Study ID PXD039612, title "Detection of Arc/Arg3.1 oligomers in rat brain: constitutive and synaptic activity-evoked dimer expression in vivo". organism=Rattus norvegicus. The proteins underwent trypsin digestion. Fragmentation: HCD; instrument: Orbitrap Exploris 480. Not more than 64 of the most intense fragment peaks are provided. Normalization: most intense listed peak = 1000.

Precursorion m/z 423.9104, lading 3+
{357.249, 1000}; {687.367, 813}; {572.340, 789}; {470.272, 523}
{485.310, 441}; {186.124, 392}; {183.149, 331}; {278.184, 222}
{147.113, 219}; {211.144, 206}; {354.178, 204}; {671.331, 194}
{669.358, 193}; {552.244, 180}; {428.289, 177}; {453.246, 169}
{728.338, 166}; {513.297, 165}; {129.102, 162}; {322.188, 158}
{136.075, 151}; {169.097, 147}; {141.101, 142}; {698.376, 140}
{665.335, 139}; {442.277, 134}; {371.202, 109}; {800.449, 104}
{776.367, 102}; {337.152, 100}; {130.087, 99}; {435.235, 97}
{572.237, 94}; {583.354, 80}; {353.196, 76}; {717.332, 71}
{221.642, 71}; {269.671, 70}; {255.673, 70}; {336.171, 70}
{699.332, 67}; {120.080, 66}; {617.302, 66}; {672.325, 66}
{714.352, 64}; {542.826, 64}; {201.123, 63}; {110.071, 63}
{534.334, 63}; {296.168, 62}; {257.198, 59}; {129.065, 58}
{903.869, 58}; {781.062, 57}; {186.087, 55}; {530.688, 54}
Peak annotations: 357.249 is y3 | 687.367 is y7 | 572.340 is y6 | 470.272 is b4 | 485.310 is y5 | 183.149 is int PI-CO | 147.113 is y1 | 211.144 is int PI | 354.178 is b3-NH3 | 669.358 is y7-H2O | 428.289 is y4 | 453.246 is b4-NH3 | 129.102 is y1-H2O | 169.097 is int AP | 141.101 is int AP-CO | 698.376 is b6 | 442.277 is a4 | 371.202 is b3 | 800.449 is y8 | 130.087 is y1-NH3 | 583.354 is b5 | 353.196 is b3-H2O | 542.826 is y10(2+) | 129.065 is int GA | 186.087 is b2
Top hit: GQK(cam)VLDSGAPIK (prob. 75%) / (cam)-GQKVLDSGAPIK (prob. 10%)
Observed mass: 1268.709 Da